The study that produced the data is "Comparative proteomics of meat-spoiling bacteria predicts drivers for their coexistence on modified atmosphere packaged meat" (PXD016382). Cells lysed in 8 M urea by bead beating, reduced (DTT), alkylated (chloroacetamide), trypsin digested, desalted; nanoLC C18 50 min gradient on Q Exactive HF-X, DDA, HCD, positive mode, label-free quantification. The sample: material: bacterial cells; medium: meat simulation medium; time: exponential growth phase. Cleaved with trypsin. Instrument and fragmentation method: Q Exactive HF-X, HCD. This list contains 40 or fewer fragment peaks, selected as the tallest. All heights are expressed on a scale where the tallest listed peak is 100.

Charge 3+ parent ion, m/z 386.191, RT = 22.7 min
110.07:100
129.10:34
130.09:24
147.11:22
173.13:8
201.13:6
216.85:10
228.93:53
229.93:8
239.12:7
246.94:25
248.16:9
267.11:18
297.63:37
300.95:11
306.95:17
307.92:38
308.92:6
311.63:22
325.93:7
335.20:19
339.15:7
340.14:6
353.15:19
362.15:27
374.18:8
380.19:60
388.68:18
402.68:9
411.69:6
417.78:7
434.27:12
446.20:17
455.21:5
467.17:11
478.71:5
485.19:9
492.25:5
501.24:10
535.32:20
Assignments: {"y(1)": 147.11, "y(2)": 248.16, "y(3)": 335.20, "y(4)": 434.27, "y(5)": 535.32, "b(2)": 267.11, "b(4)": 485.19, "b(5) 2+": 311.63, "b(6) 2+": 362.15, "b(7) 2+": 411.69, "b(8) 2+": 455.21, "y(1)-H2O": 129.10, "y(1)-NH3": 130.09, "y(9)-H2O 2+": 501.24, "b(4)-H2O": 467.17, "b(6)-H2O 2+": 353.15, "b(7)-H2O 2+": 402.68, "b(8)-H2O 2+": 446.20, "a(2)": 239.12, "precursor-H2O 3+": 380.19, "internal-TV-CO": 173.13, "internal-TV": 201.13, "Imm-H": 110.07}
Possible peptides:
1. HEMSHTVSTK, very strong, 99%
Formula: C47H77N15O17S; Theoretical neutral mass: 1155.5343 Da; Explained intensity: 64%; Cleavages seen: 7 of 9; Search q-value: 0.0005; Neutral mass: 1155.551 Da; Stretches of unproven order: H1-E2, M3-S4